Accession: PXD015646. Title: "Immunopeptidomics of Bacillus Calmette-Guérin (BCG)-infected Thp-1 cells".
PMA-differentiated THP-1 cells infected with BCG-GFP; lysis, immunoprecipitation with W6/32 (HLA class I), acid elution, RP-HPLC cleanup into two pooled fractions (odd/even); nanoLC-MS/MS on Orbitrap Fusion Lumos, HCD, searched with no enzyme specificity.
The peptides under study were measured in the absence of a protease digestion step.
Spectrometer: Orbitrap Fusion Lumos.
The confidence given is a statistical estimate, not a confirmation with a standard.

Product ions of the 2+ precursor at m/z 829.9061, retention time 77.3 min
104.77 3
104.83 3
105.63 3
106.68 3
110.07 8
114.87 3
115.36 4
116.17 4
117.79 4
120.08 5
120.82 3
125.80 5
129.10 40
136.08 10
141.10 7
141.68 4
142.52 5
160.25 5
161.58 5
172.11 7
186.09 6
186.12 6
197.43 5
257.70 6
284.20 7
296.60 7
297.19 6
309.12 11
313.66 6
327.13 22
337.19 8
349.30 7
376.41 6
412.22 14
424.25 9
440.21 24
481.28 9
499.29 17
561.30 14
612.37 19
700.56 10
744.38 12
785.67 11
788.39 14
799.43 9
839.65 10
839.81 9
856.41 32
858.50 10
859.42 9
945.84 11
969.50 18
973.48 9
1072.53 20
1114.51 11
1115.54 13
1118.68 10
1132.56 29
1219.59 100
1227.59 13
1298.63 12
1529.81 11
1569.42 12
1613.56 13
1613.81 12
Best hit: DGPGLSYLSSHIANVE (secure)
Modified residues: none
Formula: C72H111N19O26
Theoretical neutral mass: 1657.7948 Da
Precursor mass error: +1.7 ppm
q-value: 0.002
Observed mass: 1657.798 Da
Stretches of unproven order: D1-G4, S9-H11, N14-E16
Explained peaks: [(856.41, "y8+"), (969.50, "y9+"), (1132.56, "y10+"), (1219.59, "y11+"), (327.13, "b4+"), (440.21, "b5+"), (1114.51, "b11+"), (1227.59, "b12+"), (1298.63, "b13+"), (1115.54, "y10-NH3+"), (309.12, "b4-H2O+"), (412.22, "a5+"), (110.07, "Imm-H"), (136.08, "Imm-Y")]